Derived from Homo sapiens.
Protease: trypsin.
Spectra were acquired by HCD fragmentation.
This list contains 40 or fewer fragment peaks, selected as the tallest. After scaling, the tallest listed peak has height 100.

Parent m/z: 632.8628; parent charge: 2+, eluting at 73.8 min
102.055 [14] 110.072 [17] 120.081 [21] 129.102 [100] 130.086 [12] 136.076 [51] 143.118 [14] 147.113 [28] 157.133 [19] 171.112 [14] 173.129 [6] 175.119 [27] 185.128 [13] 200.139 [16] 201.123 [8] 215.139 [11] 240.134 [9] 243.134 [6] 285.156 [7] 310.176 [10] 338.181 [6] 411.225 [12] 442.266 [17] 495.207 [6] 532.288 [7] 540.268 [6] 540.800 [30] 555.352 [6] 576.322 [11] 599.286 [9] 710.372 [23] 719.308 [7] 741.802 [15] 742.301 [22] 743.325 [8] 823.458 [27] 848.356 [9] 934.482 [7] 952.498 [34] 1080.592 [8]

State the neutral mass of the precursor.
A neutral mass of 1263.711 Da follows from (m/z − 1.00728) × 2.

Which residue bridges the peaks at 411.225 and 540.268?
The residue matching the gap of 129.043 is glutamate (E), residue mass 129.043.

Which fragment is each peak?
147.113  y1
310.176  y2
411.225  y3
540.268  y4
710.372  y6
823.458  y7
952.498  y8
1080.592  y9
540.800  y9++
576.322  y10++
185.128  b2
442.266  b4
555.352  b5
129.102  y1-H2O
130.086  y1-NH3
934.482  y8-H2O
532.288  y9-NH3++
157.133  a2
143.118  internal LG-CO
171.112  internal LG
200.139  internal AK
215.139  internal EL-CO
243.134  internal EL
102.055  immonium E
136.076  immonium Y

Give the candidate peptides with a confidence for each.
LAKELGLETYK 99%

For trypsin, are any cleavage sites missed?
Yes; the enzyme missed 1, after K3.

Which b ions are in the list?
b2, b4 and b5.